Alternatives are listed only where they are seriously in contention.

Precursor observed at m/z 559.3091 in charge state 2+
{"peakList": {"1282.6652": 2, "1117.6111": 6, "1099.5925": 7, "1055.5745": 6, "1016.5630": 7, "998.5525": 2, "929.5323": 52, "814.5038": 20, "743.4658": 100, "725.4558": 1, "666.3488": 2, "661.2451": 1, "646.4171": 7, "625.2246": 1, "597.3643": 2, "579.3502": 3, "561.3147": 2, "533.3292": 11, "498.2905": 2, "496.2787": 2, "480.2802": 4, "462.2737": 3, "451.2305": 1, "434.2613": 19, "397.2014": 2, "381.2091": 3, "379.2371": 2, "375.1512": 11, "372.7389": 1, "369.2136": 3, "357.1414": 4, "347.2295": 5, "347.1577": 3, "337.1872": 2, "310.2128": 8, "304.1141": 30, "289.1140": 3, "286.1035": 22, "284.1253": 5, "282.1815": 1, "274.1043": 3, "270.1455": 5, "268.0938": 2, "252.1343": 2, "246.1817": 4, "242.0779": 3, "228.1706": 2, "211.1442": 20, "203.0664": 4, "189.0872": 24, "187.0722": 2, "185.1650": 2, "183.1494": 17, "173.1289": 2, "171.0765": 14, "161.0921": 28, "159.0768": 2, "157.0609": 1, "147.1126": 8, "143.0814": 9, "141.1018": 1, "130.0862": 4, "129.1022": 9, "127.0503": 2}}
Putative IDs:
#1 TSDAPLVSTVK, 99%
Modifications: none
Molecular formula: C48H84N12O18
Error: +0.9 ppm
Matched intensity: 85%
Bond coverage: 10 of 10
Precursor neutral mass: 1116.604 Da
Residues the ladder does not order: none
Peak identities: 129.10 (y1-H2O), 130.09 (y1-NH3), 147.11 (y1), 159.08 (int(DA-CO)), 161.09 (a2), 171.08 (b2-H2O), 183.15 (int(PL-CO)), 187.07 (int(DA)), 189.09 (b2), 203.07 (int(SD)), 211.14 (int(PL)), 228.17 (y2-H2O), 246.18 (y2), 274.10 (int(SDA)), 282.18 (int(APL)), 284.13 (int(DAP)), 286.10 (b3-H2O), 304.11 (b3), 310.21 (int(PLV)), 347.16 (a4), 347.23 (y3), 357.14 (b4-H2O), 375.15 (b4), 434.26 (y4), 498.29 (int(PLVST)), 533.33 (y5), 597.36 (int(PLVSTV)), 646.42 (y6), 666.35 (b7-H2O), 725.46 (y7-H2O), 743.47 (y7), 814.50 (y8), 929.53 (y9), 998.55 (y10-H2O), 1016.56 (y10), 1117.61 (precursor)

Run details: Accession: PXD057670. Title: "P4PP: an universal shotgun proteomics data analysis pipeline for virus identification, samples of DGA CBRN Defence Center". Experimental condition: strain: Vero; material: cell culture supernatant; extract: SP3 bead-based trypsin digest. The digestion used trypsin. The instrument in this experiment was Q Exactive.